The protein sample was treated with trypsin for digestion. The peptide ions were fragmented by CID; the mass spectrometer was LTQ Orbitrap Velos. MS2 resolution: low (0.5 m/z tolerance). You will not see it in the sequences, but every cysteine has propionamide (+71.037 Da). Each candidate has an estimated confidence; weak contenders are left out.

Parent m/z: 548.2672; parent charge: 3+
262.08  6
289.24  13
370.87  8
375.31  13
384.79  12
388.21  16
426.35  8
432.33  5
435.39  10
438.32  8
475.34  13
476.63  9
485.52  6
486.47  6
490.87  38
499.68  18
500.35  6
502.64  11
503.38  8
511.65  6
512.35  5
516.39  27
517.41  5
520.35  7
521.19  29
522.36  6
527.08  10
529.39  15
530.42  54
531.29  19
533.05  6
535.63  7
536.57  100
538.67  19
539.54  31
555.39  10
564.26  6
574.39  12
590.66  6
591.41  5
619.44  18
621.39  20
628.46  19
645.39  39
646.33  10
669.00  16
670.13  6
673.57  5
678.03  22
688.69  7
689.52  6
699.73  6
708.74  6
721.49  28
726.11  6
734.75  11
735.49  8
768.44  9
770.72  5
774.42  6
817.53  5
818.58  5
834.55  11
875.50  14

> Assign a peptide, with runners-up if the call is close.
AHELGLM(+15.99)TEEQVNR, probability 99%

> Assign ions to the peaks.
y(2)	289.24
b(7) 2+	384.79
y(3)	388.21
b(8) 2+	435.39
y(7) 2+	438.32
b(9)-H2O 2+	490.87
b(9) 2+	499.68
y(4)	516.39
y(4) iso1	517.41
b(10)-H2O 2+	555.39
b(10) 2+	564.26
b(11)-H2O 2+	619.44
b(6)	621.39
b(11) 2+	628.46
y(5)	645.39
y(5) iso1	646.33
b(12)-H2O 2+	669.00
b(12) 2+	678.03
b(7)	768.44
y(6)	774.42
y(7)	875.50